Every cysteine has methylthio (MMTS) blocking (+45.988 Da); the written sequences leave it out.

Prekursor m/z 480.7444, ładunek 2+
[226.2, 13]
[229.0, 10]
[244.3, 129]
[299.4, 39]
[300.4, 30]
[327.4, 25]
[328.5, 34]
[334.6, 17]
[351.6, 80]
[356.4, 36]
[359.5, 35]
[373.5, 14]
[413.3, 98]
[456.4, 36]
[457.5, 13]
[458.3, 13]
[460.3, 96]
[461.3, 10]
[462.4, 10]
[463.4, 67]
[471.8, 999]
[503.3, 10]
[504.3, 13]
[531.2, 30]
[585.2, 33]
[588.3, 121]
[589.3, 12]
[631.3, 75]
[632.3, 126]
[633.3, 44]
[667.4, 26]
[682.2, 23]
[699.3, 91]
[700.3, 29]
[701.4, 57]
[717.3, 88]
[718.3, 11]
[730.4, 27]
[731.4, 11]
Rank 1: QMLGATDPK
Confidence in the match: high
Formula: C40H69N11O14S
Precursor error: -0.4 ppm
Backbone bonds with an ion: 5 of 8
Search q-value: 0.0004
Source protein: Nucleoside diphosphate kinase (BEMITA_LOCUS9747, A0A9P0AE04)
Protein positions: 90-98
Taxon: Bemisia tabaci
Precursor neutral mass: 959.474 Da
Assigned peaks:
244.3 → y(2)+
351.6 → y(7)++
460.3 → y(4)+
461.3 → y(4)+ isotope
471.8 → parent-H2O++
531.2 → y(5)+
585.2 → b(6)-NH3+
588.3 → y(6)+
589.3 → y(6)+ isotope
699.3 → b(7)-H2O+
701.4 → y(7)+
717.3 → b(7)+
718.3 → b(7)+ isotope

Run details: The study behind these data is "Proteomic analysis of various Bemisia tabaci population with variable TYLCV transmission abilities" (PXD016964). The origin of the sample is Bemisia tabaci. Adults ground in liquid nitrogen, TCA-acetone precipitation, urea solubilisation, DTT reduction, MMTS blocking, trypsin digestion, SPE desalting; nanoLC C18 on LTQ Orbitrap Velos, top-10 DDA, triplicate injections with blanks. Sample details: material: whole adult insects; medium: cotton seedlings. Enzyme: trypsin. Source instrument: LTQ Orbitrap Velos. Fragment tolerance: 0.5 m/z.